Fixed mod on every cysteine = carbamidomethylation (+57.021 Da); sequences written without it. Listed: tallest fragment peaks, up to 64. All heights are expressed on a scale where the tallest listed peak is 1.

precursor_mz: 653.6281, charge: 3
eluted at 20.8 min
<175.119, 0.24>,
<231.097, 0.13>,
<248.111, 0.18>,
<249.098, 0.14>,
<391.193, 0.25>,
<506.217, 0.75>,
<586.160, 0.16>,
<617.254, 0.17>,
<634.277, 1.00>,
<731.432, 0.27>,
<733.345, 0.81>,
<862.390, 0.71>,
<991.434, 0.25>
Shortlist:
  QHEEK[GG]TTEEVQDTDR - 99%
Modifications: a diglycine remnant of ubiquitin on K5 | Molecular formula: C77H123N25O35 | Matched intensity: 92% | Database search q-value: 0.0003 | Precursor neutral mass: 1957.862 Da
Identified fragments: 175.119 is y1 | 231.097 is internal-TE | 248.111 is b2-H2O | 249.098 is b2-NH3 | 391.193 is y3 | 506.217 is y4 | 617.254 is y5-NH3 | 634.277 is y5 | 733.345 is y6 | 862.390 is y7 | 991.434 is y8

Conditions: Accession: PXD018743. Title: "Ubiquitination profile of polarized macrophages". Taxonomy: Mus musculus. Conditions of this sample: material: macrophages; treatment: interleukin-4; extract: K-ε-GG ubiquitin remnant peptide enrichment. Protease for the digest: trypsin. Setup: Q Exactive, HCD.